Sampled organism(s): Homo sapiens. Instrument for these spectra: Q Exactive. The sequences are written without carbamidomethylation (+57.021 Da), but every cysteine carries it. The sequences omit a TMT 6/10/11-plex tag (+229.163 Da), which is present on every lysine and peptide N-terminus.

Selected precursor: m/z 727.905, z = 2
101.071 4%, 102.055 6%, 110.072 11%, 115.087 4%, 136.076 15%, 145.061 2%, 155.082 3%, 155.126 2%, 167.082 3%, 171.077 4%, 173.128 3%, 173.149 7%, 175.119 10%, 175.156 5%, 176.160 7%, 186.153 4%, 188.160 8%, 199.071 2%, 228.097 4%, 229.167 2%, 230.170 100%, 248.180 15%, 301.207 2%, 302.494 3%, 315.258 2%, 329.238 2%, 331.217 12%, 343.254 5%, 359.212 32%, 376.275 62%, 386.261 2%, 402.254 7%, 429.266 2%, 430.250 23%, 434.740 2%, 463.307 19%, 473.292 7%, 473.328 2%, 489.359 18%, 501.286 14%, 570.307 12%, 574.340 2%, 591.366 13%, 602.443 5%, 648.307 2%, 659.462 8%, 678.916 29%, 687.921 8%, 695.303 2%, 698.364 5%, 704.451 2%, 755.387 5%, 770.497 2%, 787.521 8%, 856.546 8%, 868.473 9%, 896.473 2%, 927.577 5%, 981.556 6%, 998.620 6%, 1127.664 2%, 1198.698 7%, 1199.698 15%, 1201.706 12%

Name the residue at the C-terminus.
K = lysine.

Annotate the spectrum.
101.071 → imm. Q
102.055 → imm. E
230.170 → intact tag
331.217 → a1
359.212 → b1
376.275 → y1
402.254 → a2
430.250 → b2
473.292 → a3
489.359 → y2
501.286 → b3
570.307 → b4-H3PO4
602.443 → y3
659.462 → y4
678.916 → precursor-H3PO4++
698.364 → b5-H3PO4
755.387 → b6-H3PO4
770.497 → y5-NH3
787.521 → y5
856.546 → y6-H3PO4
868.473 → b7-H3PO4
927.577 → y7-H3PO4
981.556 → b8-H3PO4
998.620 → y8-H3PO4

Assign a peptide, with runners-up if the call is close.
EAAS[Phospho]QGLLK [very high, 99%]